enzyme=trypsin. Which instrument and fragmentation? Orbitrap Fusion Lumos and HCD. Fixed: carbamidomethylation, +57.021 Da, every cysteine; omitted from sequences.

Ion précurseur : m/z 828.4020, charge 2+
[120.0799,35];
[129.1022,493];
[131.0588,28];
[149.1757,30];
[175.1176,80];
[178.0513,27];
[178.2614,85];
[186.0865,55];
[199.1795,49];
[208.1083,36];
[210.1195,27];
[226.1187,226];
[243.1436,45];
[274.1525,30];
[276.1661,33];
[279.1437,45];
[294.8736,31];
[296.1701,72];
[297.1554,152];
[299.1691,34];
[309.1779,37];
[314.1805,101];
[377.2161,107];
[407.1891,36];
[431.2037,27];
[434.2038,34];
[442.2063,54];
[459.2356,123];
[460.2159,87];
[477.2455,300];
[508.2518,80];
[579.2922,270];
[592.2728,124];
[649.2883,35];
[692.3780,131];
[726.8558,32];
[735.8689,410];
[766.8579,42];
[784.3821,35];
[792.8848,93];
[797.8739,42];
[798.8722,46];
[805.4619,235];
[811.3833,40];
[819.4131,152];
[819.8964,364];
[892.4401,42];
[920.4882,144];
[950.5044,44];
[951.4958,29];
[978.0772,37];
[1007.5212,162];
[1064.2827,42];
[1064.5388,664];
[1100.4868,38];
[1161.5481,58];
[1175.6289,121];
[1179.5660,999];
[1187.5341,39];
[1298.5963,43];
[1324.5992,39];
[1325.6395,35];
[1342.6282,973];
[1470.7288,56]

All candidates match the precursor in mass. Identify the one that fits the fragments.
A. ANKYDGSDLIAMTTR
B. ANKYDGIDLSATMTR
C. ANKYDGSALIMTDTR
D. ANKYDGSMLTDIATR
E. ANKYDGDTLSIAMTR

Best fit: A
b and y ions with a match: 20 for A, 16 for B, 15 for C, 15 for D and 14 for E.

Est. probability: 99%
Fragment matches:
ion	m/z
y1	175.12
y2	276.17
y3	377.22
y4	508.25
y5	579.29
y6	692.38
y7	805.46
y8	920.49
y9	1007.52
y10	1064.54
y11	1179.57
y12	1342.63
y13	1470.73
y13^2	735.87
y14^2	792.88
b2	186.09
b3	314.18
b4	477.25
b5	592.27
b6	649.29
y11-H2O	1161.55
y12-H2O	1324.60
y13-H2O^2	726.86
y14-NH3^2	784.38
b3-H2O	296.17
b3-NH3	297.16
b4-H2O	459.24
b4-NH3	460.22
precursor-H2O^2	819.41
precursor-NH3^2	819.90
internal NK	243.14
internal KYD	407.19